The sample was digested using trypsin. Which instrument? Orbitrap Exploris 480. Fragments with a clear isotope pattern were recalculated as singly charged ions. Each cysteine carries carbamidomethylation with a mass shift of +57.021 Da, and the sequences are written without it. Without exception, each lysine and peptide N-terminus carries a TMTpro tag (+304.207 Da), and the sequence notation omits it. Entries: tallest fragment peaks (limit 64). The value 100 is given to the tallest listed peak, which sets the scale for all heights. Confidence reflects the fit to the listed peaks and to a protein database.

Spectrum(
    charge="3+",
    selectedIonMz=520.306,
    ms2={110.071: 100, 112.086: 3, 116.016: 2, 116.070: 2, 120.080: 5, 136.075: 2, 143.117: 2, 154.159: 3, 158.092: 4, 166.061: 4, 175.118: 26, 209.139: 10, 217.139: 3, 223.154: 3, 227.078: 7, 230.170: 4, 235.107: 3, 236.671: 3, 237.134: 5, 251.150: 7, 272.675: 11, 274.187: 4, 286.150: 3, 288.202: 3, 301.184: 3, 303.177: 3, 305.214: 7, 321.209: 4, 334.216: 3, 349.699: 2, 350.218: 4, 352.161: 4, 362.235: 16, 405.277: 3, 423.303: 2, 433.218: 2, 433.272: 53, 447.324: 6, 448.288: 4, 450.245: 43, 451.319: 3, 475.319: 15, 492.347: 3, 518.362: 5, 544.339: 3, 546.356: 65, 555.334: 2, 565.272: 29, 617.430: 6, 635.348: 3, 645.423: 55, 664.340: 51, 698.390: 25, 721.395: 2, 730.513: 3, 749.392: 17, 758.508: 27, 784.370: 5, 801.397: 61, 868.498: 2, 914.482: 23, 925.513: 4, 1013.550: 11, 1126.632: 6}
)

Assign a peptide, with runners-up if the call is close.
QLVLHVDFQR
Estimated probability: 0.99
Also possible: none close

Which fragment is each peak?
imm H = 110.07 | b2 = 546.36 | y6 = 801.40 | b3 = 645.42 | b1 = 433.27 | y5 = 664.34 | y3 = 450.25 | y4 = 565.27 | b4 = 758.51 | y1 = 175.12 | y7 = 914.48 | y8 = 1013.55 | internal HV-CO = 209.14 | internal LH = 251.15 | tag ion = 305.21 | y9 = 1126.63 | a3 = 617.43 | imm F = 120.08 | internal HV = 237.13 | a2 = 518.36 | y6-NH3 = 784.37 | b5++ = 448.29 | internal VLH = 350.22 | y1-NH3 = 158.09 | internal HVD = 352.16 | imm R-NH3 = 112.09 | a1 = 405.28 | internal LH-CO = 223.15 | y2-NH3 = 286.15 | y2 = 303.18 | a4 = 730.51 | y3-NH3 = 433.22 | b7++ = 555.33